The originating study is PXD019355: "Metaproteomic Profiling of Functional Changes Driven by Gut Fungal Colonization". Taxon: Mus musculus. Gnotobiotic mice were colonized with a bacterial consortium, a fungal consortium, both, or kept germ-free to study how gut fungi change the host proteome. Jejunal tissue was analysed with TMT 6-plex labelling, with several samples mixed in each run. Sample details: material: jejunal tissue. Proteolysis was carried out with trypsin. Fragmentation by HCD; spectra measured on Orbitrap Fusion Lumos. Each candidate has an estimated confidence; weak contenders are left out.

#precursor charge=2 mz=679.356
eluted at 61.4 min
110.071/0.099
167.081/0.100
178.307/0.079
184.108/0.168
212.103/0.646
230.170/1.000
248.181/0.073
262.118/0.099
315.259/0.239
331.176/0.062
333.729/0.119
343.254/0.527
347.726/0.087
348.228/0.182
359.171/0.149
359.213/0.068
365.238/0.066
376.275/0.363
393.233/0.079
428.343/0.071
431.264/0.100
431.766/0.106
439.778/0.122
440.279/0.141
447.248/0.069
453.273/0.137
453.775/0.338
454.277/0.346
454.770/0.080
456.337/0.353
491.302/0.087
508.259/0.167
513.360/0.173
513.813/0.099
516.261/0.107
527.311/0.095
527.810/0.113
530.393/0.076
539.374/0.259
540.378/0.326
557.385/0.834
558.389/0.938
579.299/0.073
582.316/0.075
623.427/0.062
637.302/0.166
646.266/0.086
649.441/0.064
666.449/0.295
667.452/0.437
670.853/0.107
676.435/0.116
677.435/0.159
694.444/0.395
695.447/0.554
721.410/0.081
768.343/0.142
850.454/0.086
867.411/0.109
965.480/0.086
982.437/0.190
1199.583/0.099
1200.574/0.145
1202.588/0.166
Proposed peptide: (tmt)-YDEMVDK(tmt) (fairly confident)
PTMs: a TMT 6/10/11-plex tag on the N-terminus and a TMT 6/10/11-plex tag on K7 | Formula: C54[13C]8H98N10[15N]2O19S | Protein match: Sucrase-isomaltase, intestinal (Mgam, A0A571BF69) | Protein's organism: Mus musculus | Measured neutral mass: 1356.697 Da | Order taken from the database: none
Fragment annotation:
376.275: y1
491.302: y2
721.410: y4
850.454: y5
965.480: y6
393.233: b1
508.259: b2
637.302: b3
768.343: b4
867.411: b5
982.437: b6
365.238: a1
230.170: cleaved tag